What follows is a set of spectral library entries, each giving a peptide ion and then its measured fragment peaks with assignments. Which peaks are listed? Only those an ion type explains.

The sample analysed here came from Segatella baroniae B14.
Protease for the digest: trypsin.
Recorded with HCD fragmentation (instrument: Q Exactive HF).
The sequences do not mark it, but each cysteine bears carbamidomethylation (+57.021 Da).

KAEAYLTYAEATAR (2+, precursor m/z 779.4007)
136.076	622	immonium Y
175.119	156	y1
200.140	226	b2
272.124	420	int. AEA
311.171	150	b3-H2O
329.184	199	b3
364.153	99	int. EAY
400.220	163	b4
418.241	233	y4
435.188	167	int. AEAY
535.286	137	a5
563.285	226	b5
618.323	312	y6
676.369	212	b6
770.394	177	precursor-H2O++
770.896	183	precursor-H2O++ 13C
777.413	98	b7
781.386	457	y7
882.433	999	y8
995.517	866	y9
1158.582	694	y10
1229.617	486	y11
1358.667	505	y12
1429.697	446	y13
Estimated confidence: firm

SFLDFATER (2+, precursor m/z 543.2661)
86.097	226	immonium L/I
120.081	212	immonium F
175.119	99	y1
201.123	35	int. LD-CO
207.113	999	a2
229.118	36	int. LD
233.165	34	int. FL-CO
235.107	334	b2
261.159	14	int. FL
287.135	14	y2-NH3
304.161	15	y2
348.192	25	b3
376.185	23	int. FLD
388.182	23	y3-NH3
405.210	66	y3
459.220	12	y4-NH3
463.216	16	b4
476.246	149	y4
623.314	363	y5
720.333	15	y6-H2O
721.320	15	y6-NH3
738.341	443	y6
833.411	17	y7-H2O
851.425	412	y7
Estimated confidence: firm

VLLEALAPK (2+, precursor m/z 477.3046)
70.066	75	immonium P
72.081	679	immonium V
84.081	49	immonium K-NH3
86.097	837	immonium L/I
102.055	19	immonium E
129.102	84	y1-H2O
130.086	26	y1-NH3
141.102	10	int. AP-CO
147.113	74	y1
157.134	13	int. AL-CO
169.097	13	int. AP
185.127	33	int. AL
185.165	999	a2
199.180	95	int. LL-CO
201.087	24	int. EA
213.160	455	b2
215.138	60	int. LE-CO
226.155	76	y2-H2O
227.176	40	int. LL
243.133	84	int. LE
244.165	596	y2
256.165	21	int. ALA
296.160	26	int. LEA-H2O
314.171	180	int. LEA
315.203	202	y3
326.243	21	b3
356.219	11	int. LLE
371.230	22	y7++
385.207	141	int. EALA
427.254	78	int. LLEA
428.290	52	y4
499.324	195	y5
610.357	31	y6-H2O
628.366	304	y6
741.450	530	y7
854.536	76	y8
Estimated confidence: firm

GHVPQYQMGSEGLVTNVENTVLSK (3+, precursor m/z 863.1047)
195.088	254	b2
234.144	147	y2
294.156	285	b3
331.198	139	y6++
343.160	122	int. NVE
347.228	192	y3
387.188	165	int. SEGL
517.241	130	int. PQYQ
636.274	186	b12++
661.392	202	y6
682.334	128	b6
790.430	537	y7
810.385	245	b7
889.500	321	y8
941.440	196	b8
998.450	136	b9
1003.547	580	y9
1087.569	132	y10-NH3
1104.589	999	y10
1203.656	435	y11
1271.544	446	b12
1373.776	124	y13
1384.627	300	b13
1483.692	141	b14
Estimated confidence: good